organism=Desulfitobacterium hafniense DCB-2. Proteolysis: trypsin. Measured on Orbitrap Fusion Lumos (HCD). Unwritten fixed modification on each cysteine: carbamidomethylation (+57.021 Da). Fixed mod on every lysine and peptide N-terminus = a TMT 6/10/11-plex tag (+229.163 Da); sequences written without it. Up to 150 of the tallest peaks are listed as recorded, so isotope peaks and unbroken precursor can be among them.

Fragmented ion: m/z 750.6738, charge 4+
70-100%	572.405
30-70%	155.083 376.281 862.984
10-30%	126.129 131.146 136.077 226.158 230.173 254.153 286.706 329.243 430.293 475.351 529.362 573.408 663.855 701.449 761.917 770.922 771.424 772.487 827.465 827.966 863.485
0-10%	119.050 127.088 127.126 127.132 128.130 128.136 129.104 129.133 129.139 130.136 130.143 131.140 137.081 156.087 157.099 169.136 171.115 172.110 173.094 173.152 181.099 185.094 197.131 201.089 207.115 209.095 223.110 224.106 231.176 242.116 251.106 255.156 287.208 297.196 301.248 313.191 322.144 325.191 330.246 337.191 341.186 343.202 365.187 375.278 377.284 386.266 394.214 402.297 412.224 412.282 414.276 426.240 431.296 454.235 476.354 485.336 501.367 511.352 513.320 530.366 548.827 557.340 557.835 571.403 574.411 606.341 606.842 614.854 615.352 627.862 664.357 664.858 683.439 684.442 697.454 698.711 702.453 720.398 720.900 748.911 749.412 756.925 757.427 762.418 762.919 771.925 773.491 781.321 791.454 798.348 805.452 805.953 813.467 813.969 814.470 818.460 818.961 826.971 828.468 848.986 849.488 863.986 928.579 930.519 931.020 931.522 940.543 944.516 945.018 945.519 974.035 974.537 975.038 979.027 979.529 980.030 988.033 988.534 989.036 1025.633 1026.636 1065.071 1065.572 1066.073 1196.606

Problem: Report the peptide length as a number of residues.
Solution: Residue count: 24.

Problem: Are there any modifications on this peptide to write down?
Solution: No, there is none to report.

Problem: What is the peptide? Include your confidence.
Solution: VTVPAQDRDDLTLAYSPGVAEPVK
ID confidence: near certain, 99%
Competing matches: n/a

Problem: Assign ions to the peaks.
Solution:
ion	m/z
y3	572.405
y1	376.281
b14 2+	862.984
int PG	155.083
intact tag	230.173
imm. Y	136.077
b14 2+ 13C	863.485
b3	529.362
int PGV	254.153
y3 13C	573.408
y2	475.351
b13 2+	827.465
b10 2+	663.855
b2	430.293
tag reporter	131.146
b12 2+	770.922
y3 2+	286.706
tag reporter	126.129
b13 2+ 13C	827.966
y5	772.487
b1	329.243
b12-H2O 2+	761.917
y4	701.449
b12 2+ 13C	771.424
int SPG	242.116
b15 2+	944.516
b10 2+ 13C	664.357
int PGVA	325.191
b12-H2O 2+ 13C	762.418
a1	301.248
tag reporter	129.139
b14 2+ 13C2	863.986
int VP-CO	169.136
tag reporter	128.136
tag reporter	130.143
tag reporter	130.136
tag reporter	127.132
b15 2+ 13C	945.018
tag reporter	128.130
tag reporter	131.140
y4-H2O	683.439
b16 2+	988.033
b16-H2O 2+	979.027
tag reporter	129.133
b16 2+ 13C	988.534
tag reporter	127.126
int PGVAE	454.235
b16-H2O 2+ 13C	979.529
b11 2+	720.398
a3	501.367
y1 13C	377.284
b13 2+ 13C2	828.468
int SP	185.094
int AE	201.089
y5 13C	773.491
b3 13C	530.366
b9 2+	606.341
int GV	157.099
b18 2+	1065.071
b18 2+ 13C	1065.572
b3-H2O	511.352
b11 2+ 13C	720.900
y8	1025.633
b15 2+ 13C2	945.519
y2 13C	476.354
y3 2+ 13C	287.208
int PG-CO	127.088
b16 2+ 13C2	989.036
b12 2+ 13C2	771.925
y4 13C	702.453
b13-H2O 2+	818.460
b16-H2O 2+ 13C2	980.030
b7	940.543
int SPG-H2O	224.106
y8 2+	513.320
b12-H2O 2+ 13C2	762.919
int YS	251.106
int GV-CO	129.104
int AE-CO	173.094
b2 13C	431.296
y3 13C2	574.411
int VP	197.131
b10 2+ 13C2	664.858
int VA	171.115
y7	928.579
b2-H2O	412.282
b13-H2O 2+ 13C	818.961
int PGV 13C	255.156
b5	697.454
y4-H2O 13C	684.442
int SPGV	341.186
int PG 13C	156.087
b9 2+ 13C	606.842
intact tag 13C	231.176
b18 2+ 13C2	1066.073
imm. Y 13C	137.081
b1 13C	330.246
int YS-CO	223.110
y8 13C	1026.636
b8 2+	548.827
a2	402.297
int AYS	322.144

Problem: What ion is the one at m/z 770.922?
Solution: Identity of m/z 770.922: b12 2+ - the first 12 residues (VTVPAQDRDDLT), charge 2+.